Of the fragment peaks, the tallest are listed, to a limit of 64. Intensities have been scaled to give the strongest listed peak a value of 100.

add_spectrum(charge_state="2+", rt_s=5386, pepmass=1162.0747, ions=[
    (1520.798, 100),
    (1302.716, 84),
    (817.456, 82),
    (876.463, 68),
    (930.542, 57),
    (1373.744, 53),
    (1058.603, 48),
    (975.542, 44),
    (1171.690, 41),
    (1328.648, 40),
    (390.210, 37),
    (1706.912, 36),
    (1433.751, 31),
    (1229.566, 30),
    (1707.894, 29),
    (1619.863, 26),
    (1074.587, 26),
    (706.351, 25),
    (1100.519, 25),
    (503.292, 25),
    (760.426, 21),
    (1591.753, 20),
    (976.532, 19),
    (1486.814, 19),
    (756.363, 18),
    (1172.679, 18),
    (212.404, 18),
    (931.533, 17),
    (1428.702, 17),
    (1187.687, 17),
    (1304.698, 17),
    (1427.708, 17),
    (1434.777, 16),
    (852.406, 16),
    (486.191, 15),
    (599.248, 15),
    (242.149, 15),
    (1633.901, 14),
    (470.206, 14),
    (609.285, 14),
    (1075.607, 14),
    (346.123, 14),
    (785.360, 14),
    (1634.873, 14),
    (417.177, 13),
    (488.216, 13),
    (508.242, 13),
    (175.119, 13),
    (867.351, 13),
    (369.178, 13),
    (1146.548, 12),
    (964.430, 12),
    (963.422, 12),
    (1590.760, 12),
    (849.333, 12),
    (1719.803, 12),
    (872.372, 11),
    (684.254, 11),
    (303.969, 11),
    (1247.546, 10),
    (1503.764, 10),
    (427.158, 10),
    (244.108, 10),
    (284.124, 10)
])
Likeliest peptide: EATWESVSMMLQLGGTVIGSAR
Estimated probability: 0.99
Chemical formula: C99H163N27O33S2
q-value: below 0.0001
Protein's organism: Mus musculus
Order not fixed by the main ion series: E1-W4, G15-V17, G19-A21
Interpreted peaks: 175.119 [y1]; 242.149 [internal LQ]; 284.124 [b3-H2O]; 390.210 [y4]; 417.177 [internal TWE]; 470.206 [b4-H2O]; 488.216 [b4]; 503.292 [y5]; 599.248 [b5-H2O]; 760.426 [y8]; 785.360 [b7-H2O]; 817.456 [y9]; 872.372 [b8-H2O]; 930.542 [y10]; 1058.603 [y11]; 1171.690 [y12]; 1247.546 [b11-H2O]; 1302.716 [y13]; 1433.751 [y14]; 1503.764 [y15-NH3]; 1520.798 [y15]; 1619.863 [y16]; 1706.912 [y17]

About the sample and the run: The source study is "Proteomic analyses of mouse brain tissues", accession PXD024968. The sample originates from Mus musculus. Peptides were produced with trypsin as the protease. Fragment spectra were generated by HCD and measured on Q Exactive HF.